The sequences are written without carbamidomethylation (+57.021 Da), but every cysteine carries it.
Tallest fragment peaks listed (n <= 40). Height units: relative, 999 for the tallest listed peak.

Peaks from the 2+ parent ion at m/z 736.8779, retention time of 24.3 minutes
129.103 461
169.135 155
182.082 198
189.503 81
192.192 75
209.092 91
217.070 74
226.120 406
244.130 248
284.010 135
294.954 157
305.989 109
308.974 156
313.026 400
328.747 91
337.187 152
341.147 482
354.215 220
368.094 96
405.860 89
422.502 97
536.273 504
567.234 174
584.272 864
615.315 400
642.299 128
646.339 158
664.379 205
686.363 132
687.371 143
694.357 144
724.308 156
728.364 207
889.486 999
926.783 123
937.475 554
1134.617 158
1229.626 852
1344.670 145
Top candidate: KDPNEPQKPVSAY (very likely)
Modifications: none; Calculated mass: 1471.7307 Da; Explained intensity: 64%; Bond coverage: 5 of 12; Measured neutral mass: 1471.741 Da; Stretches of unproven order: K1-D2, P3-E5, P6-Q7, P9-A12
Peak identities: 182.082 is y1, 536.273 is y5, 664.379 is y6, 889.486 is y8, 1229.626 is y11, 615.315 is y11²⁺, 244.130 is b2, 584.272 is b5, 937.475 is b8, 646.339 is b12²⁺, 226.120 is b2-H2O, 728.364 is precursor-NH3²⁺, 341.147 is internal PNE, 354.215 is internal PQK, 694.357 is internal PNEPQK

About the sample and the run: The sample was taken from Homo sapiens. Fragmentation was carried out by HCD.